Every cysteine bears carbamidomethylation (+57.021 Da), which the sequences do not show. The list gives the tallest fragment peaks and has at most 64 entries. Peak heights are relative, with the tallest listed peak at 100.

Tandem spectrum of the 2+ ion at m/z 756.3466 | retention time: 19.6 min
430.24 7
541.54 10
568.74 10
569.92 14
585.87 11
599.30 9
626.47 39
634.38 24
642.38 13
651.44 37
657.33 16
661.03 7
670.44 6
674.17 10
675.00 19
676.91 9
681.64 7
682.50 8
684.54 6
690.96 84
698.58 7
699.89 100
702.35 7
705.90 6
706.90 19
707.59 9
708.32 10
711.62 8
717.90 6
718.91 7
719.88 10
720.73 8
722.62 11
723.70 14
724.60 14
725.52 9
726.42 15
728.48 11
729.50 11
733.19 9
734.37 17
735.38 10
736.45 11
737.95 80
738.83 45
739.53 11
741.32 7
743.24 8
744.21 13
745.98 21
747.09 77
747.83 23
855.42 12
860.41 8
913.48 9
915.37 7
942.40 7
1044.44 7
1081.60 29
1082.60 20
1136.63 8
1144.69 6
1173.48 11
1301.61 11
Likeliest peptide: IPKEEEESGHDEL
Conf.: secure, 99%
PTMs: none | Monoisotopic mass: 1510.6787 Da | Intensity explained: 40% | Protein: Calreticulin (Q9STD3) | Measured neutral mass: 1510.679 Da
Assignments: 626.47 -> b11++, 651.44 -> y11++, 657.33 -> y6+, 690.96 -> b12++ or y12-H2O++, 699.89 -> y12++, 708.32 -> b6-H2O+, 726.42 -> b6+, 747.09 -> prec-H2O++, 855.42 -> b7+, 915.37 -> y8+, 942.40 -> b8+, 1044.44 -> y9+, 1136.63 -> b10+, 1173.48 -> y10+, 1301.61 -> y11+

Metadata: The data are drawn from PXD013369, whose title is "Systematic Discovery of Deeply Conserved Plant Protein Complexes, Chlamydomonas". Origin (species): Chlamydomonas reinhardtii. Experimental condition: run type: fraction series; material: whole cells; fraction: 50. Proteins were subjected to digestion with trypsin. How were the ions fragmented? By CID. Low-resolution MS/MS; allow 0.5 m/z on fragment masses.